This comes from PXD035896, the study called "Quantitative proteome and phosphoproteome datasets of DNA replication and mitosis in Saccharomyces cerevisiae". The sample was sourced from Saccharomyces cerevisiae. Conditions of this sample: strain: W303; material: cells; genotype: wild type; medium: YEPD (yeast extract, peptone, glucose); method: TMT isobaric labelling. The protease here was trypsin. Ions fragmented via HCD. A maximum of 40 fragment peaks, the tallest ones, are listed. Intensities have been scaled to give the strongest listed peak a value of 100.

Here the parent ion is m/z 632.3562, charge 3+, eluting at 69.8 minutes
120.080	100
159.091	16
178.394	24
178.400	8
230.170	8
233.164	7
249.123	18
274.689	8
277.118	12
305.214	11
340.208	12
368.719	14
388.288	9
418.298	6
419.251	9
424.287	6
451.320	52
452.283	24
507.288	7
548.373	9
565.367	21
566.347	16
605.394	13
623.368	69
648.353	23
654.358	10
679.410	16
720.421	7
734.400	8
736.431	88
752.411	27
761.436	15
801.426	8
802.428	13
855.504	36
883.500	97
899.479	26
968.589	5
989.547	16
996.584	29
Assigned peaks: imm(F) at 120.080, int. FE-28 at 249.123, int. FE at 277.118, whole tag at 305.214, a1 at 424.287, y1 at 451.320, b1 at 452.283, b2 at 565.367, y2 at 566.347, y3 at 623.368, b3 at 679.410, y4-18 at 734.400, b4 at 736.431, y4 at 752.411, a5 at 855.504, b5 at 883.500, y5 at 899.479, a6 at 968.589, b6 at 996.584
Peptide: [TMTpro]-FINGFIFEGDK[TMTpro] - 0.99
PTMs: a TMTpro tag on the N-terminus and a TMTpro tag on K11
Molecular formula: C78[13C]14H137N15[15N]4O23
Calculated mass: 1894.0486 Da
Precursor mass error: -1.0 ppm
Matched intensity: 73%
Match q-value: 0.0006
Source protein: Vacuolar transporter chaperone complex subunit 2 (VTC2, P43585)
Organism: Saccharomyces cerevisiae